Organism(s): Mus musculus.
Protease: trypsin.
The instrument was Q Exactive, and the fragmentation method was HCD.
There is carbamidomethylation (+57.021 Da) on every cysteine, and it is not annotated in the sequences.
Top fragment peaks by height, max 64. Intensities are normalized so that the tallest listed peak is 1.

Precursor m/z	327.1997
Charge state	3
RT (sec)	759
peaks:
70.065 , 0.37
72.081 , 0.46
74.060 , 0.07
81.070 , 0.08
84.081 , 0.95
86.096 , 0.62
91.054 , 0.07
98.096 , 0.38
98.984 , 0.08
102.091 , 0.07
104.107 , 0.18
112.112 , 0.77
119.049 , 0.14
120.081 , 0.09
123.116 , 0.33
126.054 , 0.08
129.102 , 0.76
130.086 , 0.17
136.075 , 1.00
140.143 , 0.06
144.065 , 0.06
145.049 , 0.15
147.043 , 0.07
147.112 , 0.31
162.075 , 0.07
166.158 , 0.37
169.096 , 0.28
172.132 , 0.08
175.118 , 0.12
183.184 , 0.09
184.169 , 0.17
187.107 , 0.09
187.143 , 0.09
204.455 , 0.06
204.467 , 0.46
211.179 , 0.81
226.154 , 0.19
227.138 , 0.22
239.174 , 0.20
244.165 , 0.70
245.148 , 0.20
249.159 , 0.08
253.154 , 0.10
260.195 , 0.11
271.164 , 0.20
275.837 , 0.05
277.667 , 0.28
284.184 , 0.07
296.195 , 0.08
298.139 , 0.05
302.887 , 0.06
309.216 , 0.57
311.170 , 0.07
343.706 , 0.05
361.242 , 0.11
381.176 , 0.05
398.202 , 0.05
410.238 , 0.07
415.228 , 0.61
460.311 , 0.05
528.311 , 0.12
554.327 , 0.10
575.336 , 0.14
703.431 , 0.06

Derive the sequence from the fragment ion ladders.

From precursor m/z 327.1997 and charge 3+, the neutral mass comes to 978.577 Da.

y ladder from the C-terminus, baseline water + proton = 19.018:
y1 147.112: +128.094 = K
y2 260.195: +113.083 = L/I
y3 361.242: +101.047 = T
y4 460.311: +99.069 = V
y5 575.336: +115.025 = D
y6 703.431: +128.095 = K
Delta mass, final y ion to intact peptide (MH+): 276.15 = maybe L/I + Y; order not shown

Combined: [276.15 Da]KDVTLK. These steps give only the mass of each gap. I and L are not distinguished.

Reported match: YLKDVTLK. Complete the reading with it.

276.15: YL, 276.147 by calculation
Calculated mass 978.575 Da; observed 978.577 Da.

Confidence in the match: fairly high, 90%
Identified fragments:
* 72.081 = Imm-V
* 74.060 = y1^2
* 84.081 = Imm-K-NH3
* 86.096 = Imm-L/I
* 129.102 = y1-H2O
* 130.086 = y1-NH3
* 136.075 = Imm-Y
* 147.112 = y1
* 249.159 = a2
* 260.195 = y2
* 343.706 = y6-NH3^2
* 361.242 = y3
* 460.311 = y4
* 575.336 = y5
* 703.431 = y6